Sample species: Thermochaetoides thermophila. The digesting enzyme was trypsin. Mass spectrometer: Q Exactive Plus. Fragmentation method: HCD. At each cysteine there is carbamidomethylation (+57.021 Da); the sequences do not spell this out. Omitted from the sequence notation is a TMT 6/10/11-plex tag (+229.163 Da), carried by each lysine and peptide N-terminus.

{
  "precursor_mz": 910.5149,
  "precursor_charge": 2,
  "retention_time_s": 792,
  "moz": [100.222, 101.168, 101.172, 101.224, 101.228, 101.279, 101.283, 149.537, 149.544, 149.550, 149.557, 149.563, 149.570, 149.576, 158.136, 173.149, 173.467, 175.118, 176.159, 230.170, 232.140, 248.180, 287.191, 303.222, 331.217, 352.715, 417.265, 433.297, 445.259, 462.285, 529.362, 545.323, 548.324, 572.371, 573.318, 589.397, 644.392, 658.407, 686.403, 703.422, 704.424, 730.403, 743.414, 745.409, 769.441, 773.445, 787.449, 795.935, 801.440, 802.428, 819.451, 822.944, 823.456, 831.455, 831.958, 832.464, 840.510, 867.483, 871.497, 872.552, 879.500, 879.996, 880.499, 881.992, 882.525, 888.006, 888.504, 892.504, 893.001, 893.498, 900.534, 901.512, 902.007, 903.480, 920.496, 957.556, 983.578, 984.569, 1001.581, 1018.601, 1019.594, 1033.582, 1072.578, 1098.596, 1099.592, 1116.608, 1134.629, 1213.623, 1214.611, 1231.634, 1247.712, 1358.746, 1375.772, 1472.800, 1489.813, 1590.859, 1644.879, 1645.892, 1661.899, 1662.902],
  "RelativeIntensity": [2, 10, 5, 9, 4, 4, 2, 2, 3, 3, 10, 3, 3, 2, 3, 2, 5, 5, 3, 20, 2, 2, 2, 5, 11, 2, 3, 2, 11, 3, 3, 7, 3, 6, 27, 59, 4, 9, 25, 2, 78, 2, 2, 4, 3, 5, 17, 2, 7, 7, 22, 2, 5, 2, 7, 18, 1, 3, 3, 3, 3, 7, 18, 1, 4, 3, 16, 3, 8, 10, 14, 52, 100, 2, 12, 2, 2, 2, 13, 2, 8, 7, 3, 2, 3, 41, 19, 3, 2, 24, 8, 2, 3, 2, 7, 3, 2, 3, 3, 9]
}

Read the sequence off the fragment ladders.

Precursor m/z = 910.5149, charge = 2+, neutral mass = 1819.015 Da.

y ladder, starting at 19.018 for water plus a proton, read from the C-terminus:
y1 175.118: +156.100 = R
y2 232.140: +57.022 = G
y3 589.397: +357.257 = K(+229.16)
y4 704.424: +115.027 = D
y5 819.451: +115.027 = perhaps D
y6 920.496: +101.045 = T
y7 1033.582: +113.086 = L/I
y8 1134.629: +101.047 = T
y9 1247.712: +113.083 = L/I
y10 1375.772: +128.060 = Q
y11 1489.813: +114.041 = N
MH+ minus the last y ion: 330.21 = T with the terminal +229.16

b ladder from the N-terminus, baseline proton = 1.007:
b1 331.217: +330.210 = T with the terminal +229.16
b2 445.259: +114.042 = N
b3 573.318: +128.059 = Q
b4 686.403: +113.085 = L/I
b5 787.449: +101.046 = T
b6 900.534: +113.085 = L/I
b7 1001.581: +101.047 = T
b8 1116.608: +115.027 = perhaps D
b9 1231.634: +115.026 = D
The gap from the last b ion to the whole peptide (MH+, less water) is 570.38, which corresponds to a gap, not read here

That gives TNQLTLT<gap 115.027>DKGR; these steps do not settle the rest. Any L could be I.

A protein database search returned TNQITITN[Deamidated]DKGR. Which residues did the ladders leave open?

N[Deamidated] weighs 115.027, for the gap of 115.027.
Whole peptide: calculated 1819.021 Da, measured 1819.015.

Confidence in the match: 99%
Peaks accounted for: 175.118: y1 +R; 232.140: y2 +G; 589.397: y3 +K; 704.424: y4 +D; 819.451: y5 +N[Deamidated]; 920.496: y6 +T; 1033.582: y7 +I; 1134.629: y8 +T; 1247.712: y9 +I; 1375.772: y10 +Q; 1489.813: y11 +N; 745.409: y11(2+); 331.217: b1 +T; 445.259: b2 +N; 573.318: b3 +Q; 686.403: b4 +I; 787.449: b5 +T; 900.534: b6 +I; 1001.581: b7 +T; 1116.608: b8 +N[Deamidated]; 1231.634: b9 +D; 823.456: b11(2+) +KG; 572.371: y3-17; 801.440: y5-18; 802.428: y5-17; 1358.746: y10-17; 1472.800: y11-17; 769.441: b5-18; 882.525: b6-18; 983.578: b7-18; 1098.596: b8-18; 1213.623: b9-18; 1214.611: b9-17; 303.222: a1; 417.265: a2; 545.323: a3; 658.407: a4; 901.512: precursor-18(2+); 902.007: precursor-17(2+); 230.170: intact tag; 1099.592: b8-18+i